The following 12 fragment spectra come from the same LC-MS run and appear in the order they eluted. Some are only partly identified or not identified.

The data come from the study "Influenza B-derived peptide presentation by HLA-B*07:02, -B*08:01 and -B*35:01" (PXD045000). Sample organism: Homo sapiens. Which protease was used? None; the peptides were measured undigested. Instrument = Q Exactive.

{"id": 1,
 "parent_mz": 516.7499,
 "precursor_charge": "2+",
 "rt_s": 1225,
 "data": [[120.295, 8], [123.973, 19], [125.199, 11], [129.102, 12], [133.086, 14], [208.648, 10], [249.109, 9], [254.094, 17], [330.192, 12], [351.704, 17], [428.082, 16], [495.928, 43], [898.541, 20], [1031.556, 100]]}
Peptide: unassigned

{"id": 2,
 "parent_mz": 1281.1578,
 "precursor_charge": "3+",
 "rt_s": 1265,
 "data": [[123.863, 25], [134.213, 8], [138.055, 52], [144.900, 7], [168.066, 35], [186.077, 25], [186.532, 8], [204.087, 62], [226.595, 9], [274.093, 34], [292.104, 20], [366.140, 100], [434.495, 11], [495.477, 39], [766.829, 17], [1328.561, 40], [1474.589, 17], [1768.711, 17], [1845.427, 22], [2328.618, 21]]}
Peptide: not identified

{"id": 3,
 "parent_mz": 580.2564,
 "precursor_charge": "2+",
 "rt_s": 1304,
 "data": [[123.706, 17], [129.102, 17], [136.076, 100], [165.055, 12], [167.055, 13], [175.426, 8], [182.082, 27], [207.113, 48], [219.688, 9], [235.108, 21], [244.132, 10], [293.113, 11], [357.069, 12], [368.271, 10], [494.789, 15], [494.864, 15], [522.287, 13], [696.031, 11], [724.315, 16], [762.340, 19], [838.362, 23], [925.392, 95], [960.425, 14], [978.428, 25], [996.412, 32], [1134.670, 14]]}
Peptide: YASNQREEY [0.90]
Peak identities: 136.076 (Imm-Y), 925.392 (y(7)), 207.113 (a(2)), 182.082 (y(1)), 978.428 (b(8)), 838.362 (y(6)), 235.108 (b(2)), 724.315 (y(5)), 960.425 (b(8)-H2O), 293.113 (y(2)-H2O)

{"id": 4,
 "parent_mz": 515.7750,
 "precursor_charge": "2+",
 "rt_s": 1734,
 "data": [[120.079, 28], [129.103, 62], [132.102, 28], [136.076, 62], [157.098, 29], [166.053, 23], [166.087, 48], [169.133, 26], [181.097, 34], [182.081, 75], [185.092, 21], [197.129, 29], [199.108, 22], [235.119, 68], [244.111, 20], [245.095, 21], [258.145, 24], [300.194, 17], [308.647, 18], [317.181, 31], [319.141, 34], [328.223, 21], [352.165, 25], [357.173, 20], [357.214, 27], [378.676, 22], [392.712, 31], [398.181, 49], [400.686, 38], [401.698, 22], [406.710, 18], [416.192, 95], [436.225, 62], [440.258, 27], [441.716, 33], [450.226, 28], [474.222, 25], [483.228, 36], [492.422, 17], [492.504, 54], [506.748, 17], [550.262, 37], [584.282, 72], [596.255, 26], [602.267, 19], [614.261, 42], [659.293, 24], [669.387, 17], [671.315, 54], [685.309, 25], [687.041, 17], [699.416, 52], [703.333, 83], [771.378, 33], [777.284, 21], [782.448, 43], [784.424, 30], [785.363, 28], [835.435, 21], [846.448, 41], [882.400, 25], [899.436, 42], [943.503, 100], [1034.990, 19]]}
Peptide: SPM[+15.9949]NRTPVL [0.95]
Peak identities: 943.503 (y(8)), 703.333 (b(6)), 699.416 (y(6)), 782.448 (y(7)-CH4SO), 899.436 (b(8)), 846.448 (y(7)), 400.686 (b(7)++), 441.716 (b(8)-NH3++), 157.098 (a(2)), 450.226 (b(8)++), 132.102 (y(1)), 882.400 (b(8)-NH3), 685.309 (b(6)-H2O), 352.165 (b(6)++), 185.092 (b(2)), 328.223 (y(3)), 602.267 (b(5))

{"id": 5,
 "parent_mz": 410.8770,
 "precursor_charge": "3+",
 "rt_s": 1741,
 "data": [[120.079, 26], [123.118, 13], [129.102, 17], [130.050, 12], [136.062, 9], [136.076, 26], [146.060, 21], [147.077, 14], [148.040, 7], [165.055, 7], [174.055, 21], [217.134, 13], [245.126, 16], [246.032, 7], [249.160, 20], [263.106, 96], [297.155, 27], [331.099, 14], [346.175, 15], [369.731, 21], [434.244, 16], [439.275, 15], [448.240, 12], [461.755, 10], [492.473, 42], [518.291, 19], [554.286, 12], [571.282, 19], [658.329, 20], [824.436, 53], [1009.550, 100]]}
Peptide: unknown

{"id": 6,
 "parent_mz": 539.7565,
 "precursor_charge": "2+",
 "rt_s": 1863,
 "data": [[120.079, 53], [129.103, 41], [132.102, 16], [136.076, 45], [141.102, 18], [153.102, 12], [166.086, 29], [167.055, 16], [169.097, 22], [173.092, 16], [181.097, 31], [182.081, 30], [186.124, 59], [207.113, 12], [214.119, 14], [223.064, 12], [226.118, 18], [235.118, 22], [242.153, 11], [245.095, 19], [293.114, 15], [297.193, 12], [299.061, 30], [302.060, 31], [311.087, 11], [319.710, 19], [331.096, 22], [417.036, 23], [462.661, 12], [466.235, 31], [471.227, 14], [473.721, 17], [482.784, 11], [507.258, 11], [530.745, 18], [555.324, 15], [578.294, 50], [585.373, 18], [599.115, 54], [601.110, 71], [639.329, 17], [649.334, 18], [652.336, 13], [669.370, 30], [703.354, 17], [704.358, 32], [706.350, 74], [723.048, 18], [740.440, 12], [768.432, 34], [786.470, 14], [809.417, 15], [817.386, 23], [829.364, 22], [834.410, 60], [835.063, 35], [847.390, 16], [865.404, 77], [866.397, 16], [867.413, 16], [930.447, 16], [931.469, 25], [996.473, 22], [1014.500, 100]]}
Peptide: no confident match

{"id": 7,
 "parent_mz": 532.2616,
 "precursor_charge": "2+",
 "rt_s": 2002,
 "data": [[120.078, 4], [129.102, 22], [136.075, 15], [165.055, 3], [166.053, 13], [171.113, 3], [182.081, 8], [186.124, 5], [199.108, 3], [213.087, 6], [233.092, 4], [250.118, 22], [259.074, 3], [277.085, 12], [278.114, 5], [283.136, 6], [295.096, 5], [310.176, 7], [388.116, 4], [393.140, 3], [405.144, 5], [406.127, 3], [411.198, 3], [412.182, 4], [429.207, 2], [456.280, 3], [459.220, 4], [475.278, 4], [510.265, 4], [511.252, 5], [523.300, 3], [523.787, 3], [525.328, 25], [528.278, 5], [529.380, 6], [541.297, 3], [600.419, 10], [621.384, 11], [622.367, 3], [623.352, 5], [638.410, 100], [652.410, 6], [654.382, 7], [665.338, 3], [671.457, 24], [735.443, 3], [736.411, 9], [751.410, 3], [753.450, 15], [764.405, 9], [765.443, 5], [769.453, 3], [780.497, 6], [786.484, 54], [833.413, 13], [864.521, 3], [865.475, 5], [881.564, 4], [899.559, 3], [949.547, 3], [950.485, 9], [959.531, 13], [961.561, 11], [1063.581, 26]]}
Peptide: QATQVLQEM[+15.9949] [0.90]
Peak identities: 166.053 (y(1)), 277.085 (y(2)-H2O), 283.136 (b(3)-H2O), 528.278 (b(5)), 295.096 (y(2)), 511.252 (b(5)-NH3), 405.144 (y(3)-H2O), 623.352 (b(6)-H2O), 510.265 (b(5)-H2O), 412.182 (b(4)-NH3), 751.410 (b(7)-H2O), 411.198 (b(4)-H2O), 406.127 (y(3)-NH3), 429.207 (b(4))
Probable second peptide in the scan: TPVKDLVKY, charge 2, m/z 531.82; its peaks: 182.081 (y(1)), 199.108 (b(2)), 310.176 (y(2)), 541.297 (b(5)), 654.382 (b(6)), 753.450 (b(7)), 864.521 (y(7))

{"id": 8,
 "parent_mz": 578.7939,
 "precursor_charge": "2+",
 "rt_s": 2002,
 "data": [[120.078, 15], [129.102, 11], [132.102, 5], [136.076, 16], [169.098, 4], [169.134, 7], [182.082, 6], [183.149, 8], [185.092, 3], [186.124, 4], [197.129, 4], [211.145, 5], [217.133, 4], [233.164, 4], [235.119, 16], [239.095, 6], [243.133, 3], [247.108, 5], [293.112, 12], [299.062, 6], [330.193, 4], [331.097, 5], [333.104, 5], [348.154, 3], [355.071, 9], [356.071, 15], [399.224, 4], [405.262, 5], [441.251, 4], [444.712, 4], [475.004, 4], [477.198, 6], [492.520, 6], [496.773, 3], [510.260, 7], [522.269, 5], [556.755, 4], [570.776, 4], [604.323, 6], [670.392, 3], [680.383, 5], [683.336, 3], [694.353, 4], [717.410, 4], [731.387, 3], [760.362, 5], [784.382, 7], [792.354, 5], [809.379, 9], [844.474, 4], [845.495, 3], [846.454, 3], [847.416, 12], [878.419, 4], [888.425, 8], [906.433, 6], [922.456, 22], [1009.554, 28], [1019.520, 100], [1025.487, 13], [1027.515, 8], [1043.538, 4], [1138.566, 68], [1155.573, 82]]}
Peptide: HPLDRDYQL [0.95]
Peak identities: 1019.520 (y(8)), 922.456 (y(7)), 136.076 (Imm-Y), 235.119 (b(2)), 1025.487 (b(8)), 809.379 (y(6)), 510.260 (y(8)++), 132.102 (y(1)), 792.354 (y(6)-NH3), 760.362 (internal PLDRDY), 694.353 (y(5)), 330.193 (b(3)-H2O), 243.133 (y(2)-NH3)

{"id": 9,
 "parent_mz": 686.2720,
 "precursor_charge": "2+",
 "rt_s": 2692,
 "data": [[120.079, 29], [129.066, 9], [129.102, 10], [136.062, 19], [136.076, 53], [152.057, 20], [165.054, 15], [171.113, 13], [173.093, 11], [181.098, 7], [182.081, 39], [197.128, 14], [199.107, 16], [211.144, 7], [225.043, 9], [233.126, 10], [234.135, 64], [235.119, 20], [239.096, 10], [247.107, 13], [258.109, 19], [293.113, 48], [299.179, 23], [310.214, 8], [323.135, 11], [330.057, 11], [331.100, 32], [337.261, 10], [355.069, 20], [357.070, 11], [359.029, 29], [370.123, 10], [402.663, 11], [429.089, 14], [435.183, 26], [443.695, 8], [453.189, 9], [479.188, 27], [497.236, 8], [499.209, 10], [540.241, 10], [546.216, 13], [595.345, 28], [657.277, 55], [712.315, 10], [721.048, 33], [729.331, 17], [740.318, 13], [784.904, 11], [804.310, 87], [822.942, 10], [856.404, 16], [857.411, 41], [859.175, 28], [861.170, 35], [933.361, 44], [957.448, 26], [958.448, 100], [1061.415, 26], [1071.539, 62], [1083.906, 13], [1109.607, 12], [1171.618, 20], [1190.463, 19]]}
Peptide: no reliable match

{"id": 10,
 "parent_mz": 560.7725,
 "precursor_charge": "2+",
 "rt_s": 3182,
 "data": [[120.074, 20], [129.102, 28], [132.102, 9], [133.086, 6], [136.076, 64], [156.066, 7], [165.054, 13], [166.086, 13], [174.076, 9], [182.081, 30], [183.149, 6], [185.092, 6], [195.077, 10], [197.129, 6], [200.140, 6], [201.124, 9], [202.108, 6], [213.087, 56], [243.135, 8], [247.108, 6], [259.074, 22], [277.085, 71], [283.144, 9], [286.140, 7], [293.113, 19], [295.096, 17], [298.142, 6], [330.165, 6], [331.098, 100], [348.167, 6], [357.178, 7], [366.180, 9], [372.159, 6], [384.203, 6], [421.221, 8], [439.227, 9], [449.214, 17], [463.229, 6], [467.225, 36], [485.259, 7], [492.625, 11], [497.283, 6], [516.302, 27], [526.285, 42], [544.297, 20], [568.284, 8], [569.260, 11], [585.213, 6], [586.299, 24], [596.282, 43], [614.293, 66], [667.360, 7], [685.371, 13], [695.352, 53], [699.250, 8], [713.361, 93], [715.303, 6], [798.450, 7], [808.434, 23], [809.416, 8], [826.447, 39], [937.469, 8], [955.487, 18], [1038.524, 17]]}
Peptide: ESLHFVIEM[+15.9949] [0.95]
Peak identities: 713.361 (b(6)), 277.085 (y(2)-H2O), 614.293 (b(5)), 695.352 (b(6)-H2O), 596.282 (b(5)-H2O), 826.447 (b(7)), 467.225 (b(4)), 586.299 (a(5)), 808.434 (b(7)-H2O), 955.487 (b(8)), 295.096 (y(2)), 449.214 (b(4)-H2O), 685.371 (a(6)), 439.227 (a(4)), 937.469 (b(8)-H2O), 798.450 (a(7)), 497.283 (internal LHFV), 384.203 (internal HFV), 330.165 (b(3))

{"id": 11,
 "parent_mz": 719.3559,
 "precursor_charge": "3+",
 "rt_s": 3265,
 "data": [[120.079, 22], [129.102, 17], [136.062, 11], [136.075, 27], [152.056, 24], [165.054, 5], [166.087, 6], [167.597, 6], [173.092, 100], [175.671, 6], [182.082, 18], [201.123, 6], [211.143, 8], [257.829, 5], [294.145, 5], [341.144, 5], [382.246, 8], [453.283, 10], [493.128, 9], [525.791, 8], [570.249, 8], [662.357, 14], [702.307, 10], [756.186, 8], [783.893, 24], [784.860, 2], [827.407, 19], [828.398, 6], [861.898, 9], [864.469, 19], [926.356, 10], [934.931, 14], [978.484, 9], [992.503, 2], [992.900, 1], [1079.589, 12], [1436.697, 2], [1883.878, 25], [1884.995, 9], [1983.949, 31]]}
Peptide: unknown

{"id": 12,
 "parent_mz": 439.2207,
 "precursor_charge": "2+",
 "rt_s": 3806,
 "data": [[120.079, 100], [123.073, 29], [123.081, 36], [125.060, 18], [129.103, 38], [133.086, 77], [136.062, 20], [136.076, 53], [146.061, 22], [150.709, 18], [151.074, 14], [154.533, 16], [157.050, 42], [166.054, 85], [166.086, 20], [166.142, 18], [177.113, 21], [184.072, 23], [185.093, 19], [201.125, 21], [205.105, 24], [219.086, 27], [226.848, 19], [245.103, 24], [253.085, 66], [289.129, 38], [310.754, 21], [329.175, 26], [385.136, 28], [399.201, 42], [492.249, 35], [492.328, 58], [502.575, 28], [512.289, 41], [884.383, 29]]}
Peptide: unidentified